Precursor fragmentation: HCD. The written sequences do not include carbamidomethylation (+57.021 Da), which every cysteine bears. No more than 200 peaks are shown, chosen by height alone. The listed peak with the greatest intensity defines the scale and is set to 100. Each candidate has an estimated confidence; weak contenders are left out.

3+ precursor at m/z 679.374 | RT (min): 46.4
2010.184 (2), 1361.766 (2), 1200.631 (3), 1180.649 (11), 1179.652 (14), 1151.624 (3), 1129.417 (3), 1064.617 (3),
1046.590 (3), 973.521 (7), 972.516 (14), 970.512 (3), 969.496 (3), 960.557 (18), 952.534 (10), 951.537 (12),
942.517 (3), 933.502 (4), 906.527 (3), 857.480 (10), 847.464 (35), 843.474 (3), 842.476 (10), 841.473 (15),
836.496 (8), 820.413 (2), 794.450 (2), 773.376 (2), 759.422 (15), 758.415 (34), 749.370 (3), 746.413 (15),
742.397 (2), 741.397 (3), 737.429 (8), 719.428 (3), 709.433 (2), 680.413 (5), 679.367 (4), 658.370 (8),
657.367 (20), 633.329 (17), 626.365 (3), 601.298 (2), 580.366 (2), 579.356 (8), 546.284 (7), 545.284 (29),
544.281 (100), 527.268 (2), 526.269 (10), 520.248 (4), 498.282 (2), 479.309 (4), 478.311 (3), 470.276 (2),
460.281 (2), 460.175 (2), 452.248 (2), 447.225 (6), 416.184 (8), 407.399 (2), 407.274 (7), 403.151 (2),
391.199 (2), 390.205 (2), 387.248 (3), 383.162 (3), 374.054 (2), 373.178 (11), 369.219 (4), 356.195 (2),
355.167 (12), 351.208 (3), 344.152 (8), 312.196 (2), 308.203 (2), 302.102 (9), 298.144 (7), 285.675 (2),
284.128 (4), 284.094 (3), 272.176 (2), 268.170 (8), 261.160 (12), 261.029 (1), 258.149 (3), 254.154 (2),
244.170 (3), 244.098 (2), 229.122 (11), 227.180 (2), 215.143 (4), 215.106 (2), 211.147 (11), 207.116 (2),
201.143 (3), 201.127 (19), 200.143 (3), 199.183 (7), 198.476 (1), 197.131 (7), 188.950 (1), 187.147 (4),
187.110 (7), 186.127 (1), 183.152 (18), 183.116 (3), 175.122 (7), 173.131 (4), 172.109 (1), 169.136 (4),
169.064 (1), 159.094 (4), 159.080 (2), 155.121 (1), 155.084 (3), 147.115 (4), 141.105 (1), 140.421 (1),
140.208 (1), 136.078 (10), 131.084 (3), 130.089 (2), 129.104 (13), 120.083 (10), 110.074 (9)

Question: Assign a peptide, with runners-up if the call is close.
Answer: PLPVATTGVDLDVTLPGEGGK, near certain

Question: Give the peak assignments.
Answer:
- 147.115: y1
- 261.160: y3
- 131.084: y3^2
- 390.205: y4
- 447.225: y5
- 544.281: y6
- 657.367: y7
- 758.415: y8
- 857.480: y9
- 972.516: y10
- 1200.631: y12
- 211.147: b2
- 308.203: b3
- 407.274: b4
- 478.311: b5
- 579.356: b6
- 737.429: b8
- 836.496: b9
- 951.537: b10
- 1064.617: b11
- 1179.652: b12
- 129.104: y1-H2O
- 130.089: y1-NH3
- 186.127: y2-H2O
- 187.110: y2-NH3
- 373.178: y4-NH3
- 526.269: y6-H2O
- 741.397: y8-NH3
- 183.152: a2
- 709.433: a8
- 155.084: int PG
- 159.080: int TG
- 169.136: int PV-CO
- 173.131: int VT-CO
- 183.116: int VT-H2O
- 187.147: int TL-CO
- 197.131: int PV
- 201.127: int VT
- 215.106: int VD
- 215.143: int TL
- 229.122: int DL
- 244.098: int GEG
- 258.149: int TGV
- 268.170: int PVA
- 284.128: int PGE
- 312.196: int TLP
- 344.152: int DLD
- 369.219: int PVAT
- 527.268: y6-H2O 13C
- 545.284: y6 13C
- 546.284: y6 13C2
- 658.370: y7 13C
- 742.397: y8-NH3 13C
- 759.422: y8 13C
- 952.534: b10 13C
- 973.521: y10 13C
- 1180.649: b12 13C

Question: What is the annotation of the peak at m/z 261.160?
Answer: That's y3 at m/z 261.160, in other words the last 3 residues (GGK), charge 1+.

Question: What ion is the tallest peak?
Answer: The annotation at m/z 544.281 is y6, which stands for the last 6 residues (PGEGGK), charge 1+.